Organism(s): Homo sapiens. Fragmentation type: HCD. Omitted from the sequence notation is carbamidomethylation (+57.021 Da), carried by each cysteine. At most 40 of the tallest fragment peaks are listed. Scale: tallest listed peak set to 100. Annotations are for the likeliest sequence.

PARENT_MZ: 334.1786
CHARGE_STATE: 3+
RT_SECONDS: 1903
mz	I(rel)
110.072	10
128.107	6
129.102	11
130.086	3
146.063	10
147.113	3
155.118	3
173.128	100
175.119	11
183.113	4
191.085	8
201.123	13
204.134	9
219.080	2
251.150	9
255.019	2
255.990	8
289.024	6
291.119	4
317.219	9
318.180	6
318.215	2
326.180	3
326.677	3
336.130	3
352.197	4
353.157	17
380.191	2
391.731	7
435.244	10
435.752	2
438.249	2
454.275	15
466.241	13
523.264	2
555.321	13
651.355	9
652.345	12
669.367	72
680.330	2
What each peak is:
immonium H 110.072
y1-H2O 129.102
y1-NH3 130.086
y1 147.113
SI-CO internal 173.128
SI-H2O internal 183.113
a2 191.085
SI internal 201.123
y2 204.134
b2 219.080
HL internal 251.150
y3 317.219
y6-H2O^2 326.180
y6-NH3^2 326.677
THL internal 352.197
NTH internal 353.157
y7^2 391.731
y8^2 435.244
y4 454.275
INTH internal 466.241
y5 555.321
y6-H2O 651.355
y6-NH3 652.345
y6 669.367
Leading candidate: MSINTHLGK
Confidence in the match: very high, 99%
Calculated mass: 999.5172 Da; Intensity explained: 83%; Order taken from the database: none